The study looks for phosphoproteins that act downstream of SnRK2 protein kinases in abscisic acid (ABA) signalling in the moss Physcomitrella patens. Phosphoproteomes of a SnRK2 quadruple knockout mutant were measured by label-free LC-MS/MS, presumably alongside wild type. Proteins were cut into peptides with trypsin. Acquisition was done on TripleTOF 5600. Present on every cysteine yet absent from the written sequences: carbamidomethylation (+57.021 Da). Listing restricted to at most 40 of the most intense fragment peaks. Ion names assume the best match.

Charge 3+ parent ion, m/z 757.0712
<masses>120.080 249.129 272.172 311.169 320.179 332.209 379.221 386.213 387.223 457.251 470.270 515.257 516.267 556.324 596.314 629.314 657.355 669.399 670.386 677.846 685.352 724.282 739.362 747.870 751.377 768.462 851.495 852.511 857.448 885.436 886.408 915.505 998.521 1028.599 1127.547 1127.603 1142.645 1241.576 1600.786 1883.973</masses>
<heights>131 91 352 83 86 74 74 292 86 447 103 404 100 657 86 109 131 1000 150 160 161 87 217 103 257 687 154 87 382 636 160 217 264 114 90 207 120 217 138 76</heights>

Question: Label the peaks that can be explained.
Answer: 272.172 = y(2), 386.213 = y(3), 457.251 = y(4), 556.324 = y(5), 669.399 = y(6), 768.462 = y(7), 915.505 = y(8), 1028.599 = y(9), 1142.645 = y(10), 685.352 = b(7), 885.436 = b(9), 998.521 = b(10), 1127.547 = b(11), 677.846 = b(13)++, 751.377 = b(14)++, 1600.786 = b(15), 857.448 = b(16)++, 1883.973 = b(18), 596.314 = b(6)-H2O, 739.362 = b(8)-NH3

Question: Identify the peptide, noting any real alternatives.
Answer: RAGELSAAELENLM[Oxidation]VIVANPR
Probability correct: 99%

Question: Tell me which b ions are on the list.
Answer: b7, b9, b10, b11, b13, b14, b15, b16 and b18.

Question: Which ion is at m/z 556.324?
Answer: m/z 556.324 is labelled y(5), which refers to the last 5 residues (VANPR), charge 1+.

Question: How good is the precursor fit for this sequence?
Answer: From the calculated m/z, 757.0705, an error of +0.9 ppm follows.

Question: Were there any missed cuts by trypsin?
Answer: Number missed: 1, directly after R1.